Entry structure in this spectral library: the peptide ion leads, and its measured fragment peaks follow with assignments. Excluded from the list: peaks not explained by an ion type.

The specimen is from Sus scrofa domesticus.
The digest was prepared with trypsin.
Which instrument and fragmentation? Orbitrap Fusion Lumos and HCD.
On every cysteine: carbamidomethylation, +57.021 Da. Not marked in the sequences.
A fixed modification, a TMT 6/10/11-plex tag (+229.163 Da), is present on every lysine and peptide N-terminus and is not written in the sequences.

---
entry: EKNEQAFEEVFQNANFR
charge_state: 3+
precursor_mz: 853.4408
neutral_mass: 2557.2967
mass: [120.08, 158.09, 175.12, 230.17, 276.13, 305.16, 331.22, 359.21, 415.76, 419.20, 480.28, 507.27, 544.31, 579.83, 604.28, 621.31, 653.36, 717.88, 749.37, 782.41, 896.44, 959.56, 995.50, 1087.61, 1124.55, 1253.59, 1400.66]
rel_int: [362, 117, 324, 796, 131, 133, 136, 155, 133, 124, 552, 123, 999, 628, 113, 220, 284, 498, 189, 538, 353, 118, 282, 123, 221, 142, 132]
label: ["imm. F", "y1-NH3+", "y1+", "whole tag", "internal FQ", "y2-NH3+", "a1+", "b1+", "b3++", "y3-NH3+", "b4++", "y4+", "b5++", "b6++", "y5-NH3+", "y5+", "b7++", "b8++", "y6+", "b9++", "y7+", "b4+", "y8+", "b5+", "y9+", "y10+", "y11+"]
Confidence: 99%

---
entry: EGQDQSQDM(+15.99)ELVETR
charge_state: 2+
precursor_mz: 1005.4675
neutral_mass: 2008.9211
mass: [158.09, 175.12, 230.17, 244.09, 259.14, 276.17, 331.12, 331.22, 359.21, 405.21, 416.23, 504.28, 516.30, 544.29, 617.36, 659.32, 728.39, 746.40, 759.38, 787.38, 829.44, 846.42, 874.41, 973.47, 1002.47, 1117.50, 1287.62, 1329.58]
rel_int: [191, 444, 691, 115, 235, 839, 106, 337, 385, 100, 180, 101, 203, 306, 279, 999, 106, 149, 107, 382, 570, 104, 211, 125, 111, 339, 118, 104]
label: ["y1-NH3+", "y1+", "whole tag", "internal QD", "y2-NH3+", "y2+", "internal DQS", "a1+", "b1+", "y3+", "b2+", "y4+", "a3+", "b3+", "y5+", "b4+", "y6-H2O+", "y6+", "a5+", "b5+", "y7-CH4SO+", "a6+", "b6+", "precursor-CH4SO++", "b7+", "b8+", "y11-CH4SO+", "b10-CH4SO+"]
Confidence: 99%